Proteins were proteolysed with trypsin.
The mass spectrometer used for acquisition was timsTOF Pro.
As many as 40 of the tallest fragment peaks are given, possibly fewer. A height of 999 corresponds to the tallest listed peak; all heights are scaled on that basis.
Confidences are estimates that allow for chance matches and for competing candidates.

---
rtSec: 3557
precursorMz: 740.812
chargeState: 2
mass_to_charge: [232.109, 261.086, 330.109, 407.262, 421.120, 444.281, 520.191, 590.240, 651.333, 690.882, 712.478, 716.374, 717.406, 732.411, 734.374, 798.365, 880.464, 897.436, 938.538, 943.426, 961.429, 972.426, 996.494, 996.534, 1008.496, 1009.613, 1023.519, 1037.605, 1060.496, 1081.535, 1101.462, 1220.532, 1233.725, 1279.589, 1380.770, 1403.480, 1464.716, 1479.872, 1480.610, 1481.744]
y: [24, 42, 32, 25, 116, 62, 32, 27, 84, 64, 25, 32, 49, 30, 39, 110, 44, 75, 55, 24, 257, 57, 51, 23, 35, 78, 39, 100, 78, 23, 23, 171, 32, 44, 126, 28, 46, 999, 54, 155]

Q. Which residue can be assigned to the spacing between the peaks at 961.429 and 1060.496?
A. They sit 99.067 apart, and that matches valine (V) (residue mass 99.068).

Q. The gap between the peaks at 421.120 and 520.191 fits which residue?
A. A gap of 99.071 fits valine (V), residue mass 99.068.

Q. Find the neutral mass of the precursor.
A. 1479.609 Da, i.e. (m/z − 1.00728) × 2.

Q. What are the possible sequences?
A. {"MEC[+57.0215]VYM[+15.9949]EDFLK": 0.99}

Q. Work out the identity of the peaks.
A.
m/z 261.086: b2
m/z 407.262: y3
m/z 421.120: b3
m/z 520.191: b4
m/z 651.333: y5
m/z 734.374: y6-CH4SO
m/z 798.365: y6
m/z 897.436: y7-CH4SO
m/z 943.426: y7-H2O
m/z 961.429: y7
m/z 996.494: y8-CH4SO
m/z 1060.496: y8
m/z 1220.532: y9
m/z 1480.610: p

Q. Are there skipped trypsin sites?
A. Count: 0.

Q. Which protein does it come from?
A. Apolipoprotein M (A0A8C1V5P4, Cyprinus carpio), residues 167 to 177 (shared; other genes: 5).

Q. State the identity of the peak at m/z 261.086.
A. m/z 261.086 is assigned as b2, that is, the first 2 residues (ME), charge 1+.

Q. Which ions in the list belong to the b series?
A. b2, b3 and b4.